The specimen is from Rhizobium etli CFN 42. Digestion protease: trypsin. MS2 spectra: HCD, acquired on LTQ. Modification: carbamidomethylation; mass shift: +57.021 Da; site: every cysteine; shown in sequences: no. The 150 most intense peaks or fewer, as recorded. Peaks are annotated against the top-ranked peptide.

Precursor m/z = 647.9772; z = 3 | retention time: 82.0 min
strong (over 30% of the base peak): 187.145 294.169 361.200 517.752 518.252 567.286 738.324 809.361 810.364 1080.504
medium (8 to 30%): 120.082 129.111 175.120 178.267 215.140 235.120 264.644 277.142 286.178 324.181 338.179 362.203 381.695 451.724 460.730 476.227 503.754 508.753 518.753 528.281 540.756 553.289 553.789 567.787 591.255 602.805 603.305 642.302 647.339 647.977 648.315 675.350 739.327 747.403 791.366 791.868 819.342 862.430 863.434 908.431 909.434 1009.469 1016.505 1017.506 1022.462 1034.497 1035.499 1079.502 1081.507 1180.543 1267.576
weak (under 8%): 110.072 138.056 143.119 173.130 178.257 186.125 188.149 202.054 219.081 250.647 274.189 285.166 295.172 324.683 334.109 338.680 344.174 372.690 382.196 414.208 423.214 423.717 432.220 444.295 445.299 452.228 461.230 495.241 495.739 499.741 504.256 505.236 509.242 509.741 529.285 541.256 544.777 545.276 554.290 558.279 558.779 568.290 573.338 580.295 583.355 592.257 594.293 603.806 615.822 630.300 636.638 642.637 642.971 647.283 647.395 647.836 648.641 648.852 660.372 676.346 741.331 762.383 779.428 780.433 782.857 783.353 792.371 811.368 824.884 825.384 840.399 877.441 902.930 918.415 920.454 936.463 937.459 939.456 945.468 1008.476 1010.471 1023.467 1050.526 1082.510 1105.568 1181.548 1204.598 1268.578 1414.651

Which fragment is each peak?
175.120	y1 +R
361.200	y2 +W
476.227	y3 +D
591.255	y4 +D
738.324	y5 +F
809.361	y6 +A
908.431	y7 +V
1079.502	y9 +GN
1180.543	y10 +T
1267.576	y11 +S
1414.651	y12 +F
824.884	y14^2+ +PH
902.930	y15^2+ +R
294.169	b2 +HR
528.281	b4 +PH
264.644	b4^2+
675.350	b5 +F
338.179	b5^2+
762.383	b6 +S
381.695	b6^2+
432.220	b7^2+ +T
920.454	b8 +G
460.730	b8^2+
1034.497	b9 +N
517.752	b9^2+
567.286	b10^2+ +V
1204.598	b11 +A
602.805	b11^2+
791.366	b14^2+ +FDD
344.174	y2-NH3
277.142	b2-NH3
372.690	b6-H2O^2+
423.214	b7-H2O^2+
451.724	b8-H2O^2+
509.242	b9-NH3^2+
558.279	b10-H2O^2+
558.779	b10-NH3^2+
594.293	b11-NH3^2+
782.857	b14-NH3^2+
642.302	precursor-NH3^3+
647.977	precursor^3+
235.120	int PH
110.072	imm(H)
120.082	imm(F)
295.172	b2 13C
338.680	b5^2+ 13C
362.203	y2 13C
382.196	b6^2+ 13C
423.717	b7-H2O^2+ 13C
452.228	b8-H2O^2+ 13C
461.230	b8^2+ 13C
509.741	b9-NH3^2+ 13C
518.252	b9^2+ 13C
518.753	b9^2+ 13C2
529.285	b4 13C
567.787	b10^2+ 13C
568.290	b10^2+ 13C2
592.257	y4 13C
603.305	b11^2+ 13C
603.806	b11^2+ 13C2
642.637	precursor-NH3^3+ 13C
642.971	precursor-NH3^3+ 13C2
648.315	precursor^3+ 13C
739.327	y5 13C
783.353	b14-NH3^2+ 13C
791.868	b14^2+ 13C
792.371	b14^2+ 13C2
810.364	y6 13C
811.368	y6 13C2
825.384	y14^2+ 13C
909.434	y7 13C
1035.499	b9 13C
1181.548	y10 13C
1268.578	y11 13C

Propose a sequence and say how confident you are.
HRPHFSTGNVAFDDWR
Confidence: 99%
Other possibilities: none in contention

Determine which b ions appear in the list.
b2, b4, b5, b6, b7, b8, b9, b10, b11 and b14.

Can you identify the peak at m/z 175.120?
mz=175.120; ion=y1; description=the last residue (R), charge 1+

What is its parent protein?
Hypothetical conserved protein (RHE_CH00018, Q2KE85), residues 95 to 110.

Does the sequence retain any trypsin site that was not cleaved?
It has none.